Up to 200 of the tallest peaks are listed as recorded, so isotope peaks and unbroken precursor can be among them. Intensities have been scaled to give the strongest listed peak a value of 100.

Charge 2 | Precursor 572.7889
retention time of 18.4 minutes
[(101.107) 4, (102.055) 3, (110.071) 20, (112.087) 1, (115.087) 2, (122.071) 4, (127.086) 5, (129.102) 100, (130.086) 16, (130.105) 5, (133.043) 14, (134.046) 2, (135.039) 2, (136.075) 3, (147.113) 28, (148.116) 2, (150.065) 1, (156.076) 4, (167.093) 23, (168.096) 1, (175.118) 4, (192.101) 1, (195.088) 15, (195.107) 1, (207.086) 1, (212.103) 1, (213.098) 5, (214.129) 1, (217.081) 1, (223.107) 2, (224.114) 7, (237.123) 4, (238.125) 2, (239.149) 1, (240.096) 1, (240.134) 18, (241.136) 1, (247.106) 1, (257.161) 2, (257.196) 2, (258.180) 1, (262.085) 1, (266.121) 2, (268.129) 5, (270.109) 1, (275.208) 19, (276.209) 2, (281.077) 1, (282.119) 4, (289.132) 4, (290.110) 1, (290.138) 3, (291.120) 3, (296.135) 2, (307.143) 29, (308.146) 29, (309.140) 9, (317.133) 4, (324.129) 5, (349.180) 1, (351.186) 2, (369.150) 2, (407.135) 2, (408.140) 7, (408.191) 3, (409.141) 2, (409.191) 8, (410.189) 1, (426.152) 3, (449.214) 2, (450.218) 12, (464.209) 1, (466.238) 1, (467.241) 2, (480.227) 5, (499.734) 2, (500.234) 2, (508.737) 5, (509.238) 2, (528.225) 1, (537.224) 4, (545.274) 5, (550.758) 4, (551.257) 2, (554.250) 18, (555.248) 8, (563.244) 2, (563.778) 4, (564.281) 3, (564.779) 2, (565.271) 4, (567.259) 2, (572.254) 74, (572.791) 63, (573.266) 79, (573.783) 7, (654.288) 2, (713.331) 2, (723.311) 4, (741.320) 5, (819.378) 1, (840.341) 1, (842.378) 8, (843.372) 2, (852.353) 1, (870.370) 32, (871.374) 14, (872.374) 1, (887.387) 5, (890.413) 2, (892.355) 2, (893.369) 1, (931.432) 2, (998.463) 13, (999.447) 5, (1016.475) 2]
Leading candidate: [+57.0215]-RHESSSEKK
Conf.: likely
Next best: RH[+57.0215]ESSSEKK, long shot
Taxon: Homo sapiens
Interpreted peaks (top candidate): 147.113 = y1, 275.208 = y2, 931.432 = y8, 214.129 = b1, 351.186 = b2, 480.227 = b3, 567.259 = b4, 654.288 = b5, 741.320 = b6, 870.370 = b7, 998.463 = b8, 499.734 = b8^2, 129.102 = y1-18, 130.086 = y1-17, 257.196 = y2-18, 258.180 = y2-17, 723.311 = b6-18, 852.353 = b7-18, 713.331 = a6, 563.778 = precursor-18^2, 101.107 = immonium K, 102.055 = immonium E, 110.071 = immonium H, 112.087 = immonium R-17, 130.105 = y1-18 isotope, 148.116 = y1 isotope, 276.209 = y2 isotope, 500.234 = b8^2 isotope, 564.281 = precursor-18^2 isotope, 564.779 = precursor-18^2 2nd isotope, 871.374 = b7 isotope, 872.374 = b7 2nd isotope

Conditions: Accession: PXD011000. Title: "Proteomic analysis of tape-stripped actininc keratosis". Sample organism: Homo sapiens. Experimental condition: material: skin stratum corneum (tape strip); clinical group: actinic keratosis lesion. Digestion was done with trypsin. MS instrument: Q Exactive | fragmentation: HCD.